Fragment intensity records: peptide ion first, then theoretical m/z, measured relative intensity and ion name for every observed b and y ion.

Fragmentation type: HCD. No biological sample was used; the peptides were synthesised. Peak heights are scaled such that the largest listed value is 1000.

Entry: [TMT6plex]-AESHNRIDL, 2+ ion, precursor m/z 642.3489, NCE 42
247.129 85 y2
301.207 426 b1
327.674 553 b4^2
384.696 553 b5^2
430.250 681 b2
462.746 1000 b6^2
516.314 106 y4
517.282 830 b3
519.288 170 b7^2
576.802 873 b8^2
630.357 128 y5
654.341 447 b4
768.384 362 b5
854.448 468 y7
924.485 85 b6
983.490 170 y8

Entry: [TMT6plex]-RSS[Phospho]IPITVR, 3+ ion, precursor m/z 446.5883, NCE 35
175.119 360 y1
193.639 120 b1^2
237.155 170 b2^2
274.187 30 y2
293.190 260 y5^2
320.654 110 b3^2
375.235 250 y3
386.271 20 b1
482.265 140 b6^2
488.319 150 y4
585.372 1000 y5
698.456 110 y6

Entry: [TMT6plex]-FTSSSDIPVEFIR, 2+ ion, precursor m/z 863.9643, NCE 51
175.119 760 y1
288.203 120 y2
377.239 400 b1
435.271 190 y3
478.286 220 b2
564.314 60 y4
565.318 180 b3
652.350 130 b4
739.382 70 b5
760.435 80 y6
854.409 1000 b6
873.519 130 y7
967.493 80 b7

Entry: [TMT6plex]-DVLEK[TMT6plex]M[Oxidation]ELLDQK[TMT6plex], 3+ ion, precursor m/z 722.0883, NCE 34
345.197 357 b1
376.276 214 y1
444.266 214 b2
504.334 1000 y2
522.329 286 b5^2
557.350 143 b3
619.361 286 y3
660.368 214 b7^2
686.392 286 b4
716.910 143 b8^2
732.445 286 y4
739.936 143 y8^2
773.452 143 b9^2
830.965 357 b10^2
845.529 214 y5
974.572 143 y6

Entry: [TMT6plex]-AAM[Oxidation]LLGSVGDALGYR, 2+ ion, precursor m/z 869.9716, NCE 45
175.119 490 y1
301.207 660 b1
338.182 70 y2
372.244 650 b2
395.204 100 y3
508.288 90 y4
519.280 150 b3
554.293 10 y11^2
579.325 1000 y5
632.364 100 b4
694.352 40 y6
745.448 30 b5
751.373 60 y7
802.469 20 b6
850.442 70 y8
889.501 20 b7
937.474 40 y9
994.495 100 y10
1107.579 60 y11
1220.663 50 y12

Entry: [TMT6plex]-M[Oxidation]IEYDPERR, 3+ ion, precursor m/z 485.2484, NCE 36
166.114 110 y2^2
175.119 70 y1
279.161 1000 y4^2
331.220 20 y2
377.206 20 b1
418.206 40 y6^2
460.263 10 y3
490.290 20 b2
539.270 10 y8^2
557.315 40 y4
619.332 20 b3
897.423 20 b5